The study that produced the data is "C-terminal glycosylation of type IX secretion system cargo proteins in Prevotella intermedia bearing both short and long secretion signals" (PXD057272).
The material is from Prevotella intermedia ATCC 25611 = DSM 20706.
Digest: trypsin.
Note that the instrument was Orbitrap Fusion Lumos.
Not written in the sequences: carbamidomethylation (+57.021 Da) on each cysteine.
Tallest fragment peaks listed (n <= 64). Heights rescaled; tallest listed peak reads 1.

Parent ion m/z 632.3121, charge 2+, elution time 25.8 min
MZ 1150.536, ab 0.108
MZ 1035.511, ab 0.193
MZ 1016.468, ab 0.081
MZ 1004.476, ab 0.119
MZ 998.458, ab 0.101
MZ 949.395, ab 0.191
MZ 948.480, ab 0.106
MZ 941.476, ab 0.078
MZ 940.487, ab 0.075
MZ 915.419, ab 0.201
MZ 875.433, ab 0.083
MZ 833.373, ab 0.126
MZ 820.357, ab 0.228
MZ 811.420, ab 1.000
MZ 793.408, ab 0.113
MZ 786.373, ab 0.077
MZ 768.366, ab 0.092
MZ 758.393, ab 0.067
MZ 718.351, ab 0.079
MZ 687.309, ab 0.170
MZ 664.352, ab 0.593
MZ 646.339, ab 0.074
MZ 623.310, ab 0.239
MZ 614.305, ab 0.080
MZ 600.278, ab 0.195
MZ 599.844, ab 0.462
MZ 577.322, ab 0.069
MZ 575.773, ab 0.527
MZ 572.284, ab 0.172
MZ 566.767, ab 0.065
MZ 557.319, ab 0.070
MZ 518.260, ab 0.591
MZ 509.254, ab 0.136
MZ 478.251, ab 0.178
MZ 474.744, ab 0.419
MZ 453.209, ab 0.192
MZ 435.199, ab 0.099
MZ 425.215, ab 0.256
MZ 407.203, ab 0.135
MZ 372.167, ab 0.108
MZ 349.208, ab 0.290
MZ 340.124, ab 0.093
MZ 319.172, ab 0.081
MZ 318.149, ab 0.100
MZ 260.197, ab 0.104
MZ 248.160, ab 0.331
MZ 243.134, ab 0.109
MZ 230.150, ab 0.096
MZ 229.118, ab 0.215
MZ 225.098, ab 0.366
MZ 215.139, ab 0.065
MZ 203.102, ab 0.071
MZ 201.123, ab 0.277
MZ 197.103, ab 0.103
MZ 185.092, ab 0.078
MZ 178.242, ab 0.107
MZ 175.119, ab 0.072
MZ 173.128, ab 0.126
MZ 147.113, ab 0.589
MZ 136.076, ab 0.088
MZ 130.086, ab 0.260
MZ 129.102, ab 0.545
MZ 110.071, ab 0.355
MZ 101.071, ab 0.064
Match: IDSHFSVETTK
Est. probability: 99%
PTMs: none
Monoisotopic mass: 1262.6143 Da
Bond coverage: 10 of 10
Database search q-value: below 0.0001
Neutral mass: 1262.610 Da
Fragment assignments: 110.07 (imm. H), 129.10 (y1-H2O), 130.09 (y1-NH3), 147.11 (y1), 185.09 (TT-H2O internal), 197.10 (SH-CO internal), 201.12 (a2), 203.10 (TT internal), 225.10 (SH internal), 229.12 (b2), 230.15 (y2-H2O), 248.16 (y2), 340.12 (DSH internal), 349.21 (y3), 372.17 (SHF internal), 425.22 (a4), 435.20 (b4-H2O), 453.21 (b4), 474.74 (y8++), 478.25 (y4), 509.25 (y9-H2O++), 518.26 (y9++), 566.77 (y10-H2O++), 572.28 (a5), 575.77 (y10++), 577.32 (y5), 600.28 (b5), 623.31 (precursor-H2O++), 646.34 (y6-H2O), 664.35 (y6), 687.31 (b6), 768.37 (b7-H2O), 786.37 (b7), 793.41 (y7-H2O), 811.42 (y7), 915.42 (b8), 948.48 (y8), 998.46 (b9-H2O), 1016.47 (b9), 1035.51 (y9), 1150.54 (y10)